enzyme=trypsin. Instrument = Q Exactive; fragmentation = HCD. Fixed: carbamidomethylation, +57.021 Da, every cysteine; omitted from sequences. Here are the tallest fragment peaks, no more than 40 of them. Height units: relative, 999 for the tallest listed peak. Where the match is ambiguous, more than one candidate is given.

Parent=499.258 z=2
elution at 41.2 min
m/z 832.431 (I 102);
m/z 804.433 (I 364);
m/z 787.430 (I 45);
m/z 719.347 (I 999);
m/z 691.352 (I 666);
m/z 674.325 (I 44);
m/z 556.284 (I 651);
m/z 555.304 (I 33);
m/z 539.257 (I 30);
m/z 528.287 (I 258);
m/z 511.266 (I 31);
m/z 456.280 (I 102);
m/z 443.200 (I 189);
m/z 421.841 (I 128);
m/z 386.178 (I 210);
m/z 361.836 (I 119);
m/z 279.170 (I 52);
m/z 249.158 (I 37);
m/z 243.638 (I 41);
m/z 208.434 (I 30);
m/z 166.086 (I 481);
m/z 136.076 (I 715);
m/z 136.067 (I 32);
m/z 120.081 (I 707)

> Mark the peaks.
* 166.086 = y1
* 279.170 = y2
* 386.178 = b3
* 443.200 = b4
* 556.284 = b5
* 719.347 = b6
* 832.431 = b7
* 539.257 = b5-NH3
* 528.287 = a5
* 691.352 = a6
* 804.433 = a7
* 120.081 = imm. F
* 136.076 = imm. Y

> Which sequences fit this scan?
RNDGIYIF
Confidence: high